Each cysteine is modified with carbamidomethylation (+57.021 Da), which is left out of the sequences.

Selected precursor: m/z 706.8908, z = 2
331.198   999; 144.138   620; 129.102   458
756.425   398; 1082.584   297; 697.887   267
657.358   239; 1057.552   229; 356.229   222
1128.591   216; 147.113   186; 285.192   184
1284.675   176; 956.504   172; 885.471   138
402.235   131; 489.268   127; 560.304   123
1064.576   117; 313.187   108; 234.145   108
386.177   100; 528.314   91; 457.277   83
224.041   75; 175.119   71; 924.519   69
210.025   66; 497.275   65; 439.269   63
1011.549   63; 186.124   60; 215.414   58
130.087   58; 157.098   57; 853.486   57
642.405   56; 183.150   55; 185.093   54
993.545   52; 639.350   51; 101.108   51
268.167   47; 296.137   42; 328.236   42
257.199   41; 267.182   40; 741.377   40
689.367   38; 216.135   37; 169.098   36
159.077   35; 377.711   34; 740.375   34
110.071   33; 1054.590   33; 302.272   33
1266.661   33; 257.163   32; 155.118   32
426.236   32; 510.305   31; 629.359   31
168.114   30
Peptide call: KGVATAEPVASAPSK
P(correct): 0.99
Precursor mass error: -0.0 ppm
Explained intensity: 82%
Observed mass: 1411.767 Da
Stretches of unproven order: none
Ion assignments:
| m/z | ion |
|---|---|
| 101.108 | a1 |
| 129.102 | y1-H2O |
| 130.087 | y1-NH3 |
| 147.113 | y1 |
| 157.098 | int. GV |
| 159.077 | int. AS |
| 168.114 | b2-H2O |
| 169.098 | b2-NH3 |
| 185.093 | int. PS |
| 186.124 | b2 |
| 216.135 | y2-H2O |
| 234.145 | y2 |
| 257.199 | a3 |
| 267.182 | b3-H2O |
| 268.167 | b3-NH3 |
| 285.192 | b3 |
| 313.187 | y3-H2O |
| 328.236 | a4 |
| 331.198 | y3 |
| 356.229 | b4 |
| 377.711 | b8^2 |
| 402.235 | y4 |
| 426.236 | int. PVASA |
| 439.269 | b5-H2O |
| 457.277 | b5 |
| 489.268 | y5 |
| 497.275 | b11-H2O^2 |
| 510.305 | b6-H2O |
| 528.314 | b6 |
| 560.304 | y6 |
| 629.359 | a7 |
| 639.350 | b7-H2O |
| 657.358 | b7 |
| 697.887 | precursor-H2O^2 |
| 756.425 | y8 |
| 853.486 | b9 |
| 885.471 | y9 |
| 924.519 | b10 |
| 956.504 | y10 |
| 993.545 | b11-H2O |
| 1011.549 | b11 |
| 1054.590 | a12 |
| 1057.552 | y11 |
| 1064.576 | b12-H2O |
| 1082.584 | b12 |
| 1128.591 | y12 |
| 1266.661 | b14 |
| 1284.675 | y14 |

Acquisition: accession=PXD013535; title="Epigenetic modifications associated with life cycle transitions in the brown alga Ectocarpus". The analysed material came from Ectocarpus siliculosus. Conditions of this sample: strain: Ec32; material: histones from isolated nuclei; extract: acid-extracted histones, SDS-PAGE gel band, protease digest. Enzyme used for proteolysis: trypsin. Note that the data were acquired on Q Exactive HF-X with HCD fragmentation.